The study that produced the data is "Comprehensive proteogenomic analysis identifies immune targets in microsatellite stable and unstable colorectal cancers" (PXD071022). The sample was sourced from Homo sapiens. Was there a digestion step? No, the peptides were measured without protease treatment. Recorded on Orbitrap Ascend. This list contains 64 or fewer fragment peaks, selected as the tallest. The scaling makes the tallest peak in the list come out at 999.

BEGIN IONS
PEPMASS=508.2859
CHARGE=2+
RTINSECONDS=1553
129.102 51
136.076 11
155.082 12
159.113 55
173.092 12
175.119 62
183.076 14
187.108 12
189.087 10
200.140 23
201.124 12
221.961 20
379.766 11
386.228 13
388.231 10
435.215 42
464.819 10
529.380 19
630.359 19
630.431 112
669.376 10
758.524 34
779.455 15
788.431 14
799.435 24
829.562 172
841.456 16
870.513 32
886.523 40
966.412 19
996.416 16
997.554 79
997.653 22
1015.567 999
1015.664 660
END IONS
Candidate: ESIRAAVNR (90%)
Mods: none; Molecular formula: C41H74N16O14; Mass error: +0.2 ppm; Bonds covered: 3 of 8; Species: Homo sapiens
Peak annotations: 175.12 y1, 189.09 a2, 388.23 y3, 669.38 y6-NH3, 841.46 b8, 886.52 y8, 1015.57 p
Likely also present: SVAKTILKR (2+, m/z 508.33): 187.11 b2, 529.38 y4, 630.43 y5, 758.52 y6, 829.56 y7